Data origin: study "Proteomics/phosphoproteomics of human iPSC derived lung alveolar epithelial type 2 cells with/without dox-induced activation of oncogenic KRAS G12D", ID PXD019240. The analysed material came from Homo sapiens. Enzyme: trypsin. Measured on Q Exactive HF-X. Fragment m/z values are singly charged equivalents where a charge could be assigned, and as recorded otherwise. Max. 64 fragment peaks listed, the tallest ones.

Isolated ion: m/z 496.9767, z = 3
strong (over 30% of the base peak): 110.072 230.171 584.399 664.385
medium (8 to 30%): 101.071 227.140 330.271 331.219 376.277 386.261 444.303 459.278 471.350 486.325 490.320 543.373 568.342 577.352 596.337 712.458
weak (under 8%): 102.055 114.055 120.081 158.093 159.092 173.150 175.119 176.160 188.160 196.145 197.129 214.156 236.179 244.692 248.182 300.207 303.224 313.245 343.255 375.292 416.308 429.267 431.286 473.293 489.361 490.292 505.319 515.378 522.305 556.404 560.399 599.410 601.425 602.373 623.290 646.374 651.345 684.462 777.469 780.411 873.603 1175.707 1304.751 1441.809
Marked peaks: 376.277 = y1 +K[TMT6plex] | 490.320 = y2 +N | 577.352 = y3 +S | 664.385 = y4 +S | 777.469 = y5 +I | 114.055 = b1 +[Acetyl]-A | 227.140 = b2 +L | 584.399 = b3 +K[TMT6plex] | 712.458 = b4 +Q | 473.293 = y2-NH3 | 646.374 = y4-H2O | 556.404 = a3 | 684.462 = a4 | 599.410 = internal LK[TMT6plex]Q | 101.071 = immonium Q | 230.171 = cleaved tag
What it could be: {"[Acetyl]-ALK[TMT6plex]QISSNK[TMT6plex]": "99%"}
Modified residues: acetylation on the N-terminus, a TMT 6/10/11-plex tag on K3 and a TMT 6/10/11-plex tag on K9; Elemental formula: C60[13C]8H119N15[15N]2O19; Precursor mass error: +0.4 ppm; Share of listed intensity explained: 48%; Backbone bonds with an ion: 8 of 8; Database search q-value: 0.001; Taxon: Homo sapiens; Observed mass: 1487.908 Da